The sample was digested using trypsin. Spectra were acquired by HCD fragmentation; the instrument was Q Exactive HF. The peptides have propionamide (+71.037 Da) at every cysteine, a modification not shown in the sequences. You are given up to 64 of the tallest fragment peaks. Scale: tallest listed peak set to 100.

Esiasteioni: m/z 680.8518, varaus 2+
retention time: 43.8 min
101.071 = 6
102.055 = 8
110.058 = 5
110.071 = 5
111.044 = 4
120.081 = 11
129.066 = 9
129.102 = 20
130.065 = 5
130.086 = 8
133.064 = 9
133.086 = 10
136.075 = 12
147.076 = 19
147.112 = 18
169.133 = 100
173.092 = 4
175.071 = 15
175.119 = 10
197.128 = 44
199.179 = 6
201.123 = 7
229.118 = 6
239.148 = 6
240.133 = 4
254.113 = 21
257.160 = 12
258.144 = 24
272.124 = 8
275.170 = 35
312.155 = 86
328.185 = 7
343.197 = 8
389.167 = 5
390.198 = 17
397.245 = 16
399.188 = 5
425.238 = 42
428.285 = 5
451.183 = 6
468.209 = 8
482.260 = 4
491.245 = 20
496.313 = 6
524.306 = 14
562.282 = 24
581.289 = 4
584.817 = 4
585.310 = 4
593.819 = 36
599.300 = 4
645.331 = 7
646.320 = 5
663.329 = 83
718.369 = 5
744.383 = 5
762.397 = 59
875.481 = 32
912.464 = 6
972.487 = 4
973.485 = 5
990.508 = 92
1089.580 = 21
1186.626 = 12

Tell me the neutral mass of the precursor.
By the relation M = (m/z − 1.00728) × 2, M is 1359.689 Da.

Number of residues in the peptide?
Residues: 13.

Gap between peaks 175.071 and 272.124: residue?
The distance between the peaks is 97.053, which fits the residue mass of proline (P), 97.053.

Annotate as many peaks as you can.
y1 +K 147.112 | y2 +Q 275.170 | y3 +D 390.198 | y4 +T 491.245 | y5 +A 562.282 | y6 +T 663.329 | y7 +V 762.397 | y8 +L 875.481 | y9 +D 990.508 | y10 +V 1089.580 | y11 +P 1186.626 | y11++ 593.819 | b2 +SS 175.071 | b3 +P 272.124 | b6 +VDL 599.300 | y1-H2O 129.102 | y1-NH3 130.086 | y2-H2O 257.160 | y2-NH3 258.144 | y7-H2O 744.383 | y9-NH3 973.485 | y11-H2O++ 584.817 | y11-NH3++ 585.310 | b3-H2O 254.113 | b5-H2O 468.209 | b6-H2O 581.289 | a2 147.076 | int. PV-CO 169.133 | int. TA 173.092 | int. PV 197.128 | int. VT 201.123 | int. DL 229.118 | int. PVD 312.155 | int. VDL 328.185 | int. TATD 389.167 | int. SPVD 399.188 | int. PVDL 425.238 | int. PVDLV 524.306 | immonium Q 101.071

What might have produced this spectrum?
SSPVDLVTATDQK 99%

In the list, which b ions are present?
b2, b3 and b6.

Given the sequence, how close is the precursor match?
Compared with the calculated m/z (680.8514), the error amounts to +0.6 ppm.

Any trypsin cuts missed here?
It has none.